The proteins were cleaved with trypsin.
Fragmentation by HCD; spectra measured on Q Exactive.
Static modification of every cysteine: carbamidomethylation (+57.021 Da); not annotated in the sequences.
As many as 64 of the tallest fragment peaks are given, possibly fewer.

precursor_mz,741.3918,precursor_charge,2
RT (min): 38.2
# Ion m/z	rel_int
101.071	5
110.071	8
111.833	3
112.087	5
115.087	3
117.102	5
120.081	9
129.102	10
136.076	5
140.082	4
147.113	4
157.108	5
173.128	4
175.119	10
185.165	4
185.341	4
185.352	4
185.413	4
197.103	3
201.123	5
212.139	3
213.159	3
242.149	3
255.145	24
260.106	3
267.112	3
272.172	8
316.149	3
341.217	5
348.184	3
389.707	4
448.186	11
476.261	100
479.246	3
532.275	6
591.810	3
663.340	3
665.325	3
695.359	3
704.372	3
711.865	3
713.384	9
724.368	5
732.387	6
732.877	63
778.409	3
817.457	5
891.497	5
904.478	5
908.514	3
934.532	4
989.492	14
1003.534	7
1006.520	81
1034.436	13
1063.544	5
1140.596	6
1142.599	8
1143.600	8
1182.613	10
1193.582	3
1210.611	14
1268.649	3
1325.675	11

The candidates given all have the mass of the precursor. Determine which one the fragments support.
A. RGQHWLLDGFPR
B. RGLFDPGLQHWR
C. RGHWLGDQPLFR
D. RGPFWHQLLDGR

RGQHWLLDGFPR, labeled A. Per candidate, the matched b and y ions number 19 for A, 4 for B, 4 for C and 4 for D.

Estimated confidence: almost certain, 99%
Peak assignments: y4 = 476.261, b8 = 1006.520, p-17^2+ = 732.877, y2-17 = 255.145, b8-17 = 989.492, b10 = 1210.611, y11 = 1325.675, y1 = 175.119, a10 = 1182.613, immonium F = 120.081, immonium H = 110.071, y2 = 272.172, y8 = 1003.534, y9 = 1140.596, b9^2+ = 532.275, p-18^2+ = 732.387, immonium Q = 101.071, b7 = 891.497, y7 = 817.457, y1-18 = 157.108, immonium R-17 = 112.087, b9 = 1063.544, b6^2+ = 389.707, b4 = 479.246, b5 = 665.325, y10 = 1268.649, b6 = 778.409, b2-17 = 197.103, b10-17 = 1193.582, y6 = 704.372, y11^2+ = 663.340